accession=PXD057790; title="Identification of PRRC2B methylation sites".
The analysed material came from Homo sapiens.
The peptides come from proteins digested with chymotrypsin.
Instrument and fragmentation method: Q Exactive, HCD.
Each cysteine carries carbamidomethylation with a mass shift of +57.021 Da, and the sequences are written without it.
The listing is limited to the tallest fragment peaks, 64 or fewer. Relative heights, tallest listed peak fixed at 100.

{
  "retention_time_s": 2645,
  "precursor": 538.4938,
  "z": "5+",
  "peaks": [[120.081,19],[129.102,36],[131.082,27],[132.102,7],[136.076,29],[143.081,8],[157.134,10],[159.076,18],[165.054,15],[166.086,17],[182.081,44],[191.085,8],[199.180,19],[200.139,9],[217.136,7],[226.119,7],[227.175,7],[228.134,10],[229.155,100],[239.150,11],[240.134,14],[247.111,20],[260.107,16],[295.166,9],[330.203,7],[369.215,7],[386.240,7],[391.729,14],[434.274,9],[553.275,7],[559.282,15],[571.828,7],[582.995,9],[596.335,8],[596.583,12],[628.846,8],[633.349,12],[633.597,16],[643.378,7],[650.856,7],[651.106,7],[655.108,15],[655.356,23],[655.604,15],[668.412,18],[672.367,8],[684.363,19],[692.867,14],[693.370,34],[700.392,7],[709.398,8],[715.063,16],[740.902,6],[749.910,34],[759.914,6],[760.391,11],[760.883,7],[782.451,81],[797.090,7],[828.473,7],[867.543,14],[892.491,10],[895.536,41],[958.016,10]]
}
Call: ASMQKPEGLPHISDVVLDKANKTPL, probability 0.90
Intensity explained: 20%
Bonds covered: 9 of 24
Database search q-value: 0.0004
Protein match: Eukaryotic translation initiation factor 4 gamma 1 (EIF4G1, Q04637)
Residues: 625-649
Precursor neutral mass: 2687.433 Da
Stretches of unproven order: A1-S2, M3-K5, P6-L9, P10-I12, S13-D18, A20-K22
Fragment assignments: a2 at 131.082; y1 at 132.102; b2 at 159.076; y2 at 229.155; y3 at 330.203; y7++ at 386.240; y16+++ at 582.995; y6 at 643.378; y13++ at 700.392; y20+++ at 715.063